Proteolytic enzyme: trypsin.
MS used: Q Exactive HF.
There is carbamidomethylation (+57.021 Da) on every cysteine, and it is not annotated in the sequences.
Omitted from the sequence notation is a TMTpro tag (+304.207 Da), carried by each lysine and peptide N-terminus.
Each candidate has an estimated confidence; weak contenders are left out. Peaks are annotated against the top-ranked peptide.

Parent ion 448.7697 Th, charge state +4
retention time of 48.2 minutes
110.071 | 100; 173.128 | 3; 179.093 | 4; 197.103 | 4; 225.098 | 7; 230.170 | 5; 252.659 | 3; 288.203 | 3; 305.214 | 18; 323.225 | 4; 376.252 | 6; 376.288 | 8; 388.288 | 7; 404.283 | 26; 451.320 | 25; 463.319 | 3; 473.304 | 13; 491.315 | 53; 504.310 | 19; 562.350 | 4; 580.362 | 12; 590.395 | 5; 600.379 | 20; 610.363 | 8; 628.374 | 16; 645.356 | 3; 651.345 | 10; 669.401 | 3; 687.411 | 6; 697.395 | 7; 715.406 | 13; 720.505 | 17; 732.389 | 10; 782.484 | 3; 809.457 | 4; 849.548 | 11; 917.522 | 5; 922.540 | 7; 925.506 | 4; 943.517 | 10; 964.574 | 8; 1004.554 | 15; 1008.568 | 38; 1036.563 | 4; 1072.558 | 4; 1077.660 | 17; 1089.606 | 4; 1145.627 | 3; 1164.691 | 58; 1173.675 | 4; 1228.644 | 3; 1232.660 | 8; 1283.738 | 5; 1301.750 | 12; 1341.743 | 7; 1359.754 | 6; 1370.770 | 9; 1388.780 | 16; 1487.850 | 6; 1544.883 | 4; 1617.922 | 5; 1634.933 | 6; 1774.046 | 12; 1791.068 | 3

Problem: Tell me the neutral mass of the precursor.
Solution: Mass (neutral) 1791.050 Da, computed as (m/z − 1.00728) × 4.

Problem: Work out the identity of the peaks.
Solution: 451.32 y1 +K | 720.51 y3 +LR | 849.55 y4 +E | 964.57 y5 +D | 1077.66 y6 +L | 1164.69 y7 +S | 1301.75 y8 +H | 1388.78 y9 +S | 404.28 b1 +V | 491.32 b2 +S | 628.37 b3 +H | 715.41 b4 +S | 943.52 b6 +LD | 1072.56 b7 +E | 1341.74 b9 +LR | 590.40 y2-NH3 | 1283.74 y8-H2O | 1370.77 y9-H2O | 473.30 b2-H2O | 610.36 b3-H2O | 697.40 b4-H2O | 925.51 b6-H2O | 376.29 a1 | 463.32 a2 | 600.38 a3 | 687.41 a4 | 197.10 int SH-CO | 225.10 int SH | 110.07 immonium H | 305.21 intact tag

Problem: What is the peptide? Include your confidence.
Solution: VSHSLDELRK (confidence 99%)

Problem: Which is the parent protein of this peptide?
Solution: Alpha-catulin (Ctnnal1, D4A739), residues 385 to 394.

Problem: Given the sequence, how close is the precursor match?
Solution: m/z calculated: 448.7698. Resulting error: -0.2 ppm.

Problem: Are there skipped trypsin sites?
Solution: 1 missed: after R9.

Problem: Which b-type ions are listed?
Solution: b1, b2, b3, b4, b6, b7 and b9.